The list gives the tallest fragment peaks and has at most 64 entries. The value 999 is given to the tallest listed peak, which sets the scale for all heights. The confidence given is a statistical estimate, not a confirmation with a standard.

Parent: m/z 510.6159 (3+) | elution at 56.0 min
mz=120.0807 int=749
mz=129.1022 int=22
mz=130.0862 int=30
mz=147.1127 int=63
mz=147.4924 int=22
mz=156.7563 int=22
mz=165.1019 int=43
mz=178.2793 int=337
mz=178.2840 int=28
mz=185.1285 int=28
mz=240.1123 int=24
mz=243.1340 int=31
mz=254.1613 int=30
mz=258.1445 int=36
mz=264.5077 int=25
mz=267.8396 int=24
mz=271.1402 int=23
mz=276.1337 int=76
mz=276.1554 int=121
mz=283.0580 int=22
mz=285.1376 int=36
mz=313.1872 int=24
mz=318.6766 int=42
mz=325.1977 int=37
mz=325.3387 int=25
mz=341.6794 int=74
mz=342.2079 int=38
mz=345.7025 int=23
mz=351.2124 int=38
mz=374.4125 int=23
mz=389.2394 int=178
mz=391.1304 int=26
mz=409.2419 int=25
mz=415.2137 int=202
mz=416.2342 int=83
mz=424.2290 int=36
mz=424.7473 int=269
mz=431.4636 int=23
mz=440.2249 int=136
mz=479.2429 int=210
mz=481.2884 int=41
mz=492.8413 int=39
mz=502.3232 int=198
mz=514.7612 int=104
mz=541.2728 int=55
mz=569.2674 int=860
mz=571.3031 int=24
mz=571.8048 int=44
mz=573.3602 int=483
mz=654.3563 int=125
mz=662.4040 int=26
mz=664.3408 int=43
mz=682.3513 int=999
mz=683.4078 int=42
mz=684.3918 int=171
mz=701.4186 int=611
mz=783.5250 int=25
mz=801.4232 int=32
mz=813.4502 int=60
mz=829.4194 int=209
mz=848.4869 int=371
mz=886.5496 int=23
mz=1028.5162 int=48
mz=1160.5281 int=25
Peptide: RPADELFQALLEK (99%)
Matched intensity: 87%
Bond coverage: 11 of 12
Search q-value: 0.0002
Protein: Histidinol-phosphate aminotransferase (hisC, P17731)
Stretches of unproven order: R1-P2
Fragment assignments: 120.0807 is imm(F), 129.1022 is y1-H2O, 130.0862 is y1-NH3, 147.1127 is y1, 185.1285 is internal AL, 243.1340 is internal EL, 254.1613 is b2, 258.1445 is y2-H2O, 276.1337 is b5-H2O++, 276.1554 is y2, 285.1376 is b5++, 313.1872 is internal QAL, 325.1977 is b3, 341.6794 is b6++, 342.2079 is y6-H2O++, 351.2124 is y6++, 389.2394 is y3, 415.2137 is b7++, 416.2342 is y7-NH3++, 424.7473 is y7++, 440.2249 is b4, 479.2429 is b8++, 481.2884 is y8++, 502.3232 is y4, 514.7612 is b9++, 541.2728 is a5, 569.2674 is b5, 571.3031 is b10++, 573.3602 is y5, 654.3563 is a6, 664.3408 is b6-H2O, 682.3513 is b6, 683.4078 is y6-H2O, 684.3918 is y6-NH3, 701.4186 is y6, 801.4232 is a7, 829.4194 is b7, 848.4869 is y7, 1028.5162 is b9

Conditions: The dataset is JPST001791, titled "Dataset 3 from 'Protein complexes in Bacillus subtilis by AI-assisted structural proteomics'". The sample was taken from Bacillus subtilis subsp. subtilis str. 168. Conditions of this sample: strain: 168; material: cells, soluble proteome; treatment: in-cell crosslinking with DSSO; extract: crosslinked peptides enriched by cation exchange and size exclusion chromatography. Proteins were digested with trypsin. The instrument in this experiment was Orbitrap Fusion Lumos.